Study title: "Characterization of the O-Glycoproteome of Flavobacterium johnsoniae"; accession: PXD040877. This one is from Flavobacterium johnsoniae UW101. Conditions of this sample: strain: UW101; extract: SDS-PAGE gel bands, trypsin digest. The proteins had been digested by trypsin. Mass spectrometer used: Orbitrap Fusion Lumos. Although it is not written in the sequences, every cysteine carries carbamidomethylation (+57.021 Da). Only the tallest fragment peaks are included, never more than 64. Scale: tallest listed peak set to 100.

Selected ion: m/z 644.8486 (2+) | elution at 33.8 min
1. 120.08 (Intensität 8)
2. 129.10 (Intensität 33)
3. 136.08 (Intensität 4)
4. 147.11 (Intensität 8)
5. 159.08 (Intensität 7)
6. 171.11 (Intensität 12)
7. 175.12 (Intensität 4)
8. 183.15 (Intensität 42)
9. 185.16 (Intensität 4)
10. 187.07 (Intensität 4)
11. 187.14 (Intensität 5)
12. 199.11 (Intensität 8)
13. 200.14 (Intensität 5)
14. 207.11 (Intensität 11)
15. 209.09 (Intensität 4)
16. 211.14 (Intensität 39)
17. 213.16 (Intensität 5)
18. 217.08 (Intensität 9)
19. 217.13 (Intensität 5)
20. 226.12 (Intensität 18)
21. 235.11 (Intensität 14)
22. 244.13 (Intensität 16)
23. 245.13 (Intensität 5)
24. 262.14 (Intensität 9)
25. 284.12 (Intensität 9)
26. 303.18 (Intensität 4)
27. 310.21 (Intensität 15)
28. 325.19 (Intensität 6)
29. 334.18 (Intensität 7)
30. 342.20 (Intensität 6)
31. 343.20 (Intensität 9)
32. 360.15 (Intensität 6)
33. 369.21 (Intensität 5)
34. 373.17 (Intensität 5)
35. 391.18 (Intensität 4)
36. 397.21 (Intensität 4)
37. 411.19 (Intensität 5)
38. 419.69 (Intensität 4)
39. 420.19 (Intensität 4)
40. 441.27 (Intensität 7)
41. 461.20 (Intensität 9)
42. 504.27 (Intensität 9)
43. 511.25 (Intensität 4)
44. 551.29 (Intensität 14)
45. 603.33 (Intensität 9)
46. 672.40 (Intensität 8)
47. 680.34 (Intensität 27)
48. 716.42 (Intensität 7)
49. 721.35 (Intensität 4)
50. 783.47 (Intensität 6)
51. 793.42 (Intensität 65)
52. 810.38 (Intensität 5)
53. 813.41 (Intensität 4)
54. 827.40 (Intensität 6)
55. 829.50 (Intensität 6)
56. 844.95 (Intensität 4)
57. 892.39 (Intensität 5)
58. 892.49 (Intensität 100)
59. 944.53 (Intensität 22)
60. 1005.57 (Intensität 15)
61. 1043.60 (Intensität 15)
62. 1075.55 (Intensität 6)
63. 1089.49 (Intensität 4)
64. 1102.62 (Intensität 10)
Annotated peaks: 175.12 is y1 +R, 551.29 is y4 +YNV, 680.34 is y5 +E, 793.42 is y6 +I, 892.49 is y7 +V, 1005.57 is y8 +I, 1102.62 is y9 +P, 187.07 is b2 +GE, 284.12 is b3 +P, 397.21 is b4 +I, 159.08 is a2, 369.21 is a4, 310.21 is internal PIV, 342.20 is internal VIE, 136.08 is imm Y
Candidate peptides:
1. GEPIVIEYNVR (prob. 0.99)
Mods: none | Monoisotopic mass: 1287.6823 Da | Intensity explained: 39% | Bonds covered: 7 of 10 | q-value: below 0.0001 | From protein: Phosphoribosylamine--glycine ligase (purD, A5FL49) | Protein's organism: Flavobacterium johnsoniae | Measured neutral mass: 1287.683 Da